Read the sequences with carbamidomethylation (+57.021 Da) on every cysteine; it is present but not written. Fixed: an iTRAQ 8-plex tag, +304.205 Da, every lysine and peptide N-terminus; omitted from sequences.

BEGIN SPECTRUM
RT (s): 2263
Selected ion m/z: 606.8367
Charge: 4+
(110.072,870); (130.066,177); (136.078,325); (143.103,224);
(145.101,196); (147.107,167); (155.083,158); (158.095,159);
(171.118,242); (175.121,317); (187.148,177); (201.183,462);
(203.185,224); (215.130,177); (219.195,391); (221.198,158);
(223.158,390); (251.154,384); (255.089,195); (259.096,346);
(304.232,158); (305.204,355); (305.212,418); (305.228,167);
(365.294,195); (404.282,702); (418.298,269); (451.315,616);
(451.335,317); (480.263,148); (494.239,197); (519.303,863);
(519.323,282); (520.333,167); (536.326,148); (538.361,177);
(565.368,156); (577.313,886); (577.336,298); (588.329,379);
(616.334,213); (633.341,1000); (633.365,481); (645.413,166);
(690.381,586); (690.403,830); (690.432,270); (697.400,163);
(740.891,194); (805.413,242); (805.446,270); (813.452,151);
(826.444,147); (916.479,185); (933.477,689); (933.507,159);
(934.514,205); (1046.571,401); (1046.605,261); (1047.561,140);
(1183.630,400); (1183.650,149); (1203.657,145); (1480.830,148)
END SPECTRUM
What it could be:
- VDNPTLSPIHLQDLPGFTR, probability 0.99
Theoretical neutral mass: 2423.3116 Da | Precursor error: +2.5 ppm | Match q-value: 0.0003 | Species: Arachis hypogaea
Interpreted peaks: H immonium = 110.072, y1-NH3 = 158.095, y1 = 175.121, tag ion = 305.212, b1 = 404.282, y4 = 480.263, internal-HLQD = 494.239, b2 = 519.303, y5 = 577.313, b3-NH3 = 616.334, b3 = 633.341, y6 = 690.403, y13^2 = 740.891, y7 = 805.413, b5-H2O = 813.452, y8 = 933.477, y9 = 1046.571, y10 = 1183.630

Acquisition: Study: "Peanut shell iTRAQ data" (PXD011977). The sample under study is from Arachis hypogaea. Sample conditions: run type: fraction series; material: shell; extract: high-pH reversed-phase peptide fraction; itraq channels: mixed treatment conditions. Cleaved with trypsin. Spectrometer: TripleTOF 5600.